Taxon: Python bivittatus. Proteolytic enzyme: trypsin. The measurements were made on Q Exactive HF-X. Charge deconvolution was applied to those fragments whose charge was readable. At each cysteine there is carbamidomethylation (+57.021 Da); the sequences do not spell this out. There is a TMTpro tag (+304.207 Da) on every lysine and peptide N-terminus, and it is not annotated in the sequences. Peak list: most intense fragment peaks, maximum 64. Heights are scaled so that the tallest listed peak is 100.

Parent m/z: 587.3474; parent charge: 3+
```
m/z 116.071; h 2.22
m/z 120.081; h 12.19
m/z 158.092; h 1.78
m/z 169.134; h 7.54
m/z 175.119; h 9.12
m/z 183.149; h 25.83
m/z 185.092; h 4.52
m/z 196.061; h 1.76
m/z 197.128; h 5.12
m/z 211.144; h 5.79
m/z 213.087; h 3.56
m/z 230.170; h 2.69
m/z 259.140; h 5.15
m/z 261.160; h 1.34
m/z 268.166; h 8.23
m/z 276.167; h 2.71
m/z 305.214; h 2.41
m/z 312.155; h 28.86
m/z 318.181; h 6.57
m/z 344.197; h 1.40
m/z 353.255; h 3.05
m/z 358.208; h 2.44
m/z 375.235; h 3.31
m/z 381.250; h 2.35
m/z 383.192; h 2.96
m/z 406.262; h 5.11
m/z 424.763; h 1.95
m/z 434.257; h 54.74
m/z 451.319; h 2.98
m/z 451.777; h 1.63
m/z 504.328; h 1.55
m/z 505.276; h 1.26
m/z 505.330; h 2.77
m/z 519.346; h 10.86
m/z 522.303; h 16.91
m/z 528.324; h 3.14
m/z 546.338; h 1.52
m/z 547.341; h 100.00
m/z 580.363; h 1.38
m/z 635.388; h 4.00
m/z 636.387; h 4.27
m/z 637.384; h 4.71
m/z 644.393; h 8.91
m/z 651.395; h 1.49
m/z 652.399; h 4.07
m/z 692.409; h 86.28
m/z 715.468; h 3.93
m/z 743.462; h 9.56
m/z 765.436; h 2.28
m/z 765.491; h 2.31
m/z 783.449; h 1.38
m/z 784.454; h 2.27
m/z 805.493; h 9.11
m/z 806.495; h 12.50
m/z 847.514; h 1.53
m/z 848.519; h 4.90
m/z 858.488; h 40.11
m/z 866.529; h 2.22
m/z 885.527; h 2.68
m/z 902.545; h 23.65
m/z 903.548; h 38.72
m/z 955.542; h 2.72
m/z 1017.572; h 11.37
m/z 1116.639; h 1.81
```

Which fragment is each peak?
120.08 [imm(F)], 158.09 [y1-NH3], 169.13 [internal PV-CO], 175.12 [y1], 183.15 [internal IP-CO], 185.09 [internal DP-CO], 197.13 [internal PV], 211.14 [internal IP], 213.09 [internal DP], 259.14 [y2-NH3], 261.16 [internal IF], 268.17 [internal PIG], 276.17 [y2], 305.21 [intact tag], 312.16 [internal PVD], 318.18 [internal GIF], 358.21 [y3-NH3], 375.24 [y3], 381.25 [internal PIGI], 383.19 [internal DPIG], 406.26 [a1], 434.26 [b1], 451.78 [y8^2], 505.28 [y4-NH3], 519.35 [a2], 522.30 [y4], 547.34 [b2], 635.39 [y5], 644.39 [b3], 692.41 [y6], 715.47 [a4], 743.46 [b4], 805.49 [y7], 858.49 [b5], 885.53 [y8-NH3], 902.55 [y8], 955.54 [b6], 1017.57 [y9], 1116.64 [y10]

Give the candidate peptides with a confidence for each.
EIPVDPIGIFVTR [0.99]

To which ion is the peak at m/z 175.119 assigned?
The identity of the m/z 175.119 peak is y1: the last residue (R), charge 1+.

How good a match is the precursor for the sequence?
m/z (calc) = 587.3474; error = -0.1 ppm.

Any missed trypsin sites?
The peptide contains none.

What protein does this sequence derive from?
Myosin-binding protein C, cardiac-type-like (LOC103067958, A0A9F2R9T7), residues 148 to 160.